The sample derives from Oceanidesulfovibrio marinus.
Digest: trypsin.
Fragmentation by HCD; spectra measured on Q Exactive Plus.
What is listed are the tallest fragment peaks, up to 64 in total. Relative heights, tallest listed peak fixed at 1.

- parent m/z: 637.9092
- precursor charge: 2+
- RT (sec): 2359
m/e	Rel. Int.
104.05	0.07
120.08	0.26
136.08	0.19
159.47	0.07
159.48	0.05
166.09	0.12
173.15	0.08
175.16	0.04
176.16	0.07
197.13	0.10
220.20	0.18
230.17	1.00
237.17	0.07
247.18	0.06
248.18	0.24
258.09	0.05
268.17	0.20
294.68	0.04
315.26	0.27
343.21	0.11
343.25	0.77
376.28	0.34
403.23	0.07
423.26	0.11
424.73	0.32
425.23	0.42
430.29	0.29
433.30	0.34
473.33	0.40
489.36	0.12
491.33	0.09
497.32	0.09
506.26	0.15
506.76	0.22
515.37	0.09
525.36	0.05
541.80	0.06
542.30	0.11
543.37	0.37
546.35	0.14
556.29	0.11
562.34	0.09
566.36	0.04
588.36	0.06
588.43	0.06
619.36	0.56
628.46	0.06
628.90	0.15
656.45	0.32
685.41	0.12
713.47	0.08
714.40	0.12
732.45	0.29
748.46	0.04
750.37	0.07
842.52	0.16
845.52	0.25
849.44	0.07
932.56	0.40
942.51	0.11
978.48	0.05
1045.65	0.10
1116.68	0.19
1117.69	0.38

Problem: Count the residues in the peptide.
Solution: The peptide has 8 residues.

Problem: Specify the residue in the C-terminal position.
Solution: Lysine, i.e. K.

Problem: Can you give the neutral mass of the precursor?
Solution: In daltons, 1273.804, from (m/z − 1.00728) × 2.

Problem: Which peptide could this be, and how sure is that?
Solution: (+229.16)-LSLIGEGK(+229.16) - 99%

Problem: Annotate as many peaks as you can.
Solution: 376.28 y1 | 433.30 y2 | 562.34 y3 | 619.36 y4 | 732.45 y5 | 932.56 y7 | 343.25 b1 | 430.29 b2 | 543.37 b3 | 656.45 b4 | 713.47 b5 | 842.52 b6 | 525.36 b3-H2O | 315.26 a1 | 515.37 a3 | 628.46 a4 | 628.90 precursor-H2O++ | 230.17 cleaved tag

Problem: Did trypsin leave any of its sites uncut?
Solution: There are none.